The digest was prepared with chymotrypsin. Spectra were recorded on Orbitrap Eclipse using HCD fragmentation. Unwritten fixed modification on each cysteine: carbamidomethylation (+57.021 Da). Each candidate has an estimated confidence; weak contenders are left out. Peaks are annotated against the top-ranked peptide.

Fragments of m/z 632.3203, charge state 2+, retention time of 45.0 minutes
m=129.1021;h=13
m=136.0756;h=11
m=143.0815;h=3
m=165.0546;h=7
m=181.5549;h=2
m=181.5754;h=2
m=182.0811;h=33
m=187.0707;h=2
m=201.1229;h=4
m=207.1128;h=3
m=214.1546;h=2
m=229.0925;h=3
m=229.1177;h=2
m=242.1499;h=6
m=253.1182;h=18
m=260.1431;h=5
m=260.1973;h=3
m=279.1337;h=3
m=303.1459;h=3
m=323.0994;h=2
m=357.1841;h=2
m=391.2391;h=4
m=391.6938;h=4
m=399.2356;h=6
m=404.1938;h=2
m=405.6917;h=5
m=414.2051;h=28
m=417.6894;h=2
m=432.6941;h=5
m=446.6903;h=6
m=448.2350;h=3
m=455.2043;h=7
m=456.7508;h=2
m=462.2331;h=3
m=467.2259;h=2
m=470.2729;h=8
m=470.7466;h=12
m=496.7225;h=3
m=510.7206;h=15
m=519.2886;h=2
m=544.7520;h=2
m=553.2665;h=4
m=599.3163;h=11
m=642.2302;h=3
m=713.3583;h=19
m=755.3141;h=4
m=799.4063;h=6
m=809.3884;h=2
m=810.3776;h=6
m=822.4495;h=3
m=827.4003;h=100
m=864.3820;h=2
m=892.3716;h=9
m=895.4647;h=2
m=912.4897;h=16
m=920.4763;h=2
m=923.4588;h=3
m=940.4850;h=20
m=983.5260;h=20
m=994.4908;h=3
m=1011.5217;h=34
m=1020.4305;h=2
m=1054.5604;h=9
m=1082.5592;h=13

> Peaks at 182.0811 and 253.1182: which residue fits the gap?
The gap equals 71.0371 and corresponds to alanine (A), which has a residue mass of 71.0371.

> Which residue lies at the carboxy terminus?
Tyrosine, Y.

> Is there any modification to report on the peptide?
No modifications to list.

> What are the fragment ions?
136.08 (immonium Y), 143.08 (int(AA)), 182.08 (y1), 229.09 (int(NN)), 253.12 (y2), 357.18 (b6^2+), 399.24 (b3), 405.69 (b7-NH3^2+), 414.21 (b7^2+), 462.23 (b8-NH3^2+), 470.27 (b4), 470.75 (b8^2+), 599.32 (b5), 713.36 (b6), 799.41 (a7), 809.39 (b7-H2O), 810.38 (b7-NH3), 827.40 (b7), 912.49 (a8), 923.46 (b8-NH3), 940.49 (b8), 983.53 (a9), 994.49 (b9-NH3), 1011.52 (b9), 1054.56 (a10), 1082.56 (b10)

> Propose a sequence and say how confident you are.
* RLEAENNLAAY (0.99)

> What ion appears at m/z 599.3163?
m/z 599.3163 represents b5, namely the first 5 residues (RLEAE), charge 1+.

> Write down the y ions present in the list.
y1 and y2.